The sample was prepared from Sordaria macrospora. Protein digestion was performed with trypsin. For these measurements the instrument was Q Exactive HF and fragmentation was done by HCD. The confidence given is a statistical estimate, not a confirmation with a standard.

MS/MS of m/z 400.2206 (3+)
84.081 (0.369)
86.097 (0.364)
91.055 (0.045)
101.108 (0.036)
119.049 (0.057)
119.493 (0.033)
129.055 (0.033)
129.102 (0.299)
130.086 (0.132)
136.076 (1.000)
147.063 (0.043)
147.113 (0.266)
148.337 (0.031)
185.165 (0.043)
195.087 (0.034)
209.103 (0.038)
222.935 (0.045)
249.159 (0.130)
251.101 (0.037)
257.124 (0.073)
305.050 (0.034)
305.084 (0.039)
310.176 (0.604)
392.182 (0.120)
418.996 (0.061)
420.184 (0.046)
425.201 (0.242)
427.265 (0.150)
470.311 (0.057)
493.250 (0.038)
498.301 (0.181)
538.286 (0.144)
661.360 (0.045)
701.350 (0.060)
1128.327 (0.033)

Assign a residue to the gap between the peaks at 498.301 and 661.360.
The peaks are 163.059 apart, matching tyrosine (Y) with residue mass 163.063.

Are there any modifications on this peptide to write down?
Modifications to report: none.

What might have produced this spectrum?
KLGAGAYIDYK
Confidence in the match: 0.99

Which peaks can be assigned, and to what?
imm. K-NH3 (84.081) | imm. L/I (86.097) | a1+ (101.108) | y1-H2O+ (129.102) | y1-NH3+ (130.086) | imm. Y (136.076) | y1+ (147.113) | internal GAGA (257.124) | y2+ (310.176) | internal YID (392.182) | y3+ (425.201) | b5+ (427.265) | b6+ (498.301) | y4+ (538.286) | b7+ (661.360) | y5+ (701.350)

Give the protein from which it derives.
alcohol dehydrogenase (SMACR_05994, A0A8S8ZUQ5), residues 216 to 226.